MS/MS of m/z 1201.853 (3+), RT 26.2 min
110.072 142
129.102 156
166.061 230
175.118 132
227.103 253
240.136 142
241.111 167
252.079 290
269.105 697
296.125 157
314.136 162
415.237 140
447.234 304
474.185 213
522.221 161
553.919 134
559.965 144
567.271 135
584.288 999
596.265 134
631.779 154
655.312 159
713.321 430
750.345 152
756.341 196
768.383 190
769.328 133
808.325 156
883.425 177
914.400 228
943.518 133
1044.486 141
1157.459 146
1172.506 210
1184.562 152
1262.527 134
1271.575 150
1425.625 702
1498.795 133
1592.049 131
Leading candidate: MHPEPSEPATGGAAELDC[Carbamidomethyl]AQEPGVEESAGDHGSAGR - highly likely
Mods: carbamidomethylation on C18
Intensity explained: 67%
Backbone bonds with an ion: 13 of 35
Measured neutral mass: 3602.537 Da
Residues the ladder does not order: M1-H2, P3-E7, P8-G12, A14-E21, P22-G23, S27-A28, G29-D30, G32-G35
Matched peaks:
110.072 142 imm. H
129.102 156 n/a
166.061 230 n/a
175.118 132 y1
227.103 253 PE internal
240.136 142 n/a
241.111 167 a2
252.079 290 n/a
269.105 697 b2
296.125 157 EPS-H2O internal
314.136 162 EPS internal
415.237 140 n/a
447.234 304 y5
474.185 213 n/a
522.221 161 y11++
553.919 134 n/a
559.965 144 n/a
567.271 135 y6-NH3
584.288 999 y6
596.265 134 b12++
631.779 154 b13++
655.312 159 n/a
713.321 430 y15++
750.345 152 n/a
756.341 196 y8
768.383 190 n/a
769.328 133 y16-NH3++
808.325 156 b7
883.425 177 n/a
914.400 228 y10
943.518 133 n/a
1044.486 141 n/a
1157.459 146 n/a
1172.506 210 y12
1184.562 152 n/a
1262.527 134 b13
1271.575 150 y13
1425.625 702 y15
1498.795 133 n/a
1592.049 131 n/a

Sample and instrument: Sample conditions: run type: standard. Note that fragmentation was by HCD. Sample: chemically synthesised peptides.